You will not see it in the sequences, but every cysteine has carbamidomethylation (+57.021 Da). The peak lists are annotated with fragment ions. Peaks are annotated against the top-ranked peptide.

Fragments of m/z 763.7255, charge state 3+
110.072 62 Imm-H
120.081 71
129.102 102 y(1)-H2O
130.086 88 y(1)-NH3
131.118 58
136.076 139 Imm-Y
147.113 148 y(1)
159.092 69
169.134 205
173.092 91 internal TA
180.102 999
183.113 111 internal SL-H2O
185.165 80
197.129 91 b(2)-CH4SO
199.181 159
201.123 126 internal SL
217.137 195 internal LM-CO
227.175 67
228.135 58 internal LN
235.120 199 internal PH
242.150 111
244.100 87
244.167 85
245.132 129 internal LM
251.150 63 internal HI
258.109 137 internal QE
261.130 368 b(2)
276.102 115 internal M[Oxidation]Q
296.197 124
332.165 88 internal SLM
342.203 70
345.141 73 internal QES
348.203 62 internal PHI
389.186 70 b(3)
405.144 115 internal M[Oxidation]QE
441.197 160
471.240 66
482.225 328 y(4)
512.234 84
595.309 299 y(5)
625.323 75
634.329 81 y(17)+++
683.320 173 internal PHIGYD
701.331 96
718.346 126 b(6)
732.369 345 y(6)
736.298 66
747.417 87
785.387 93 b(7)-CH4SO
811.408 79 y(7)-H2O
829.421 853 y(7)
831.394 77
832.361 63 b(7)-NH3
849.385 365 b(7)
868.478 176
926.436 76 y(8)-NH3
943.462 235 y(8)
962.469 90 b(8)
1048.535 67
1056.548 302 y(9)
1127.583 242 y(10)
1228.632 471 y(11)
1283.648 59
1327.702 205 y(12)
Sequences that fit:
1. IM[Oxidation]QESLMLVTALNPHIGYDK (confident)
Elemental formula: C101H165N25O31S2
Measured neutral mass: 2288.155 Da
Order not fixed by the main ion series: I1-M2, E4-L6, G17-D19

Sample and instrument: Species in the dataset: Spodoptera frugiperda and Trichoplusia ni. Recorded for this sample: strain: Sf21; material: cells; extract: tryptic peptides, high pH reversed-phase prefractionated; method: MaxQuant Andromeda peak list, HCD FTMS. Cleavage enzyme: trypsin. The peak lists were processed by MaxQuant, which moves fragments of known charge to their 1+ m/z.